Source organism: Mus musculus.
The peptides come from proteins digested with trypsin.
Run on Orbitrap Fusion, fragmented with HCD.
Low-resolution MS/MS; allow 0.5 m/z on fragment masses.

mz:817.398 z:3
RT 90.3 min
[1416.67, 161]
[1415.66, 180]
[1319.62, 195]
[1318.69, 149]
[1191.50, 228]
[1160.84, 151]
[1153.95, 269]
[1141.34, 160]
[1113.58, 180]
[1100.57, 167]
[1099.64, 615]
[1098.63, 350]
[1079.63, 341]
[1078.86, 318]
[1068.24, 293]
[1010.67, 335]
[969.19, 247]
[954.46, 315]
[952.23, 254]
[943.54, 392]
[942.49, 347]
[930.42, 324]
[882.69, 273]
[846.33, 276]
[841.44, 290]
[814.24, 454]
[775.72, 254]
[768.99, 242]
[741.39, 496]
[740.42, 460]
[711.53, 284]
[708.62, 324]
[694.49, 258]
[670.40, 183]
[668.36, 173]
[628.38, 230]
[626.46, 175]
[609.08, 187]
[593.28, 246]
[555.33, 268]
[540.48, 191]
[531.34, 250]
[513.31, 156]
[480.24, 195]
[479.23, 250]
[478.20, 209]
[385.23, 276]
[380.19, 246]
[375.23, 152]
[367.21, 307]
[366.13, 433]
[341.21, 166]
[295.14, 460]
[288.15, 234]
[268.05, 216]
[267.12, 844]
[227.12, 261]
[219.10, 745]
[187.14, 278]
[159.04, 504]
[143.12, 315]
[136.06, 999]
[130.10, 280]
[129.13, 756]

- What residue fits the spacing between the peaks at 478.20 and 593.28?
  The gap amounts to 115.08; the matching residue is aspartate (D) at residue mass 115.03.

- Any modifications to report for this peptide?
  None.

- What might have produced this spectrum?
  YMALIKEWPGYGSTLFDVECK
ID confidence: 99%
Close rivals: none in contention

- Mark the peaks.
  y4 = 478.20 | y5 = 593.28 | y6 = 740.42 | y8 = 954.46 | y10 = 1098.63 | y12 = 1318.69 | y13 = 1415.66 | y13++ = 708.62 | y16++ = 930.42 | y19++ = 1078.86 | b2 = 295.14 | b3 = 366.13 | b4 = 479.23 | y1-H2O = 129.13 | a2 = 267.12 | imm. Y = 136.06 | imm. W = 159.04 | y13 isotope = 1416.67

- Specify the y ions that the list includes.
  y4, y5, y6, y8, y10, y12, y13, y16 and y19.